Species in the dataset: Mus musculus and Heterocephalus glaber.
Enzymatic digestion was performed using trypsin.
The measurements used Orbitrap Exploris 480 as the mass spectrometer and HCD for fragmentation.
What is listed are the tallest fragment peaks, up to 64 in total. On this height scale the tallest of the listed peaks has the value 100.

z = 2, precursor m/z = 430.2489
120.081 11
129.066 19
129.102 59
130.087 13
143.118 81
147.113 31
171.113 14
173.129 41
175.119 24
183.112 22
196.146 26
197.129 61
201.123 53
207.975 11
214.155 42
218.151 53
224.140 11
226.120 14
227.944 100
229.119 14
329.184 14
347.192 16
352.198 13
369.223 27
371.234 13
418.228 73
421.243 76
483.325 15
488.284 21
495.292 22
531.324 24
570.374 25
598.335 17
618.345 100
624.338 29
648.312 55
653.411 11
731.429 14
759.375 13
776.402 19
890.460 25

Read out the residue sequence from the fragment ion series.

The neutral mass calculated from the precursor m/z 430.2489 and charge 2+ is 858.483 Da.

y fragments, read from the C-terminus, starting with one water and one proton (19.018):
y1 147.113: +128.095 = K
y2 218.151: +71.038 = A
y3 347.192: +129.041 = E
y4 418.228: +71.036 = A
y5 531.324: +113.096 = L/I
y6 618.345: +87.021 = S
y7 731.429: +113.084 = L/I
Intact peptide (MH+) less the final y ion: 128.06 = Q

This spectrum was matched to QISLAEAK, which has a computed mass of 858.481 Da. The masses do not tell L from I, so that choice is not read from the ladders.

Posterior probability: 0.99
Fragment ions: 618.345 [y(6)], 421.243 [prec-H2O++], 418.228 [y(4)], 129.102 [y(1)-H2O], 218.151 [y(2)], 201.123 [y(2)-NH3], 214.155 [a(2)], 147.113 [y(1)], 624.338 [b(6)-H2O], 531.324 [y(5)], 495.292 [b(5)-H2O], 347.192 [y(3)], 731.429 [y(7)], 329.184 [b(3)], 130.087 [y(1)-NH3], 224.140 [b(2)-H2O]